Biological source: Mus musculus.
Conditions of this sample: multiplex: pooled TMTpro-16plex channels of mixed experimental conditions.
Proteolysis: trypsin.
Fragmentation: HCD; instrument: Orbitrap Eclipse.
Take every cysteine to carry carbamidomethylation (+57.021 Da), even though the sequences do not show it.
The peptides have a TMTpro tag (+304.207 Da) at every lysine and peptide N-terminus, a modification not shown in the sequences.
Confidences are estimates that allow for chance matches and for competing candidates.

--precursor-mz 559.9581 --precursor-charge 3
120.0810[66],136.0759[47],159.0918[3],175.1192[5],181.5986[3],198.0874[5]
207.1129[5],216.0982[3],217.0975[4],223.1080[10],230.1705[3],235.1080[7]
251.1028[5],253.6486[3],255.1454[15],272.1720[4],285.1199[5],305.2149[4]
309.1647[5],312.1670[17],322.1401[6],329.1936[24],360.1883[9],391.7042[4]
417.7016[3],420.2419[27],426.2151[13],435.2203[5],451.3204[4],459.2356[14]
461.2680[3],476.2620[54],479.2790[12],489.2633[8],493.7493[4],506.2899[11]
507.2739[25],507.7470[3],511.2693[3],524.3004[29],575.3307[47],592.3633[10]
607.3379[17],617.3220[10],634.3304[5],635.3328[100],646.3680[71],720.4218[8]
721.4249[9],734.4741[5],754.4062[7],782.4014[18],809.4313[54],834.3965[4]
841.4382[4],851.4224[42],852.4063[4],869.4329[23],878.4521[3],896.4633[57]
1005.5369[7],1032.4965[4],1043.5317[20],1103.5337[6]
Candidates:
1. DSQFSYAVFGPR [0.99]
Mods: only the fixed ones; Formula: C71[13C]7H113N17[15N]2O22; Theoretical neutral mass: 1676.8483 Da; Mass error: +2.5 ppm; Explained intensity: 84%; Protein's organism: Mus musculus; Order not fixed by the main ion series: none
Explained peaks: y(1) = 175.1192; y(2) = 272.1720; y(3) = 329.1936; y(4) = 476.2620; y(5) = 575.3307; y(6) = 646.3680; y(7) = 809.4313; y(8) = 896.4633; y(9) = 1043.5317; b(1) = 420.2419; b(2) = 507.2739; b(3) = 635.3328; b(4) = 782.4014; b(5) = 869.4329; b(6) = 1032.4965; b(7) = 1103.5337; y(2)-NH3 = 255.1454; y(3)-NH3 = 312.1670; y(4)-NH3 = 459.2356; y(8)-H2O = 878.4521; b(2)-H2O = 489.2633; b(3)-H2O = 617.3220; b(5)-H2O = 851.4224; b(5)-NH3 = 852.4063; a(2) = 479.2790; a(3) = 607.3379; a(4) = 754.4062; a(5) = 841.4382; internal SQ-H2O = 198.0874; internal FS-CO = 207.1129; internal SQ = 216.0982; internal FS-H2O = 217.0975; internal SY-CO = 223.1080; internal FS = 235.1080; internal SY = 251.1028; internal SYA = 322.1401; immonium F = 120.0810; immonium Y = 136.0759; intact tag = 305.2149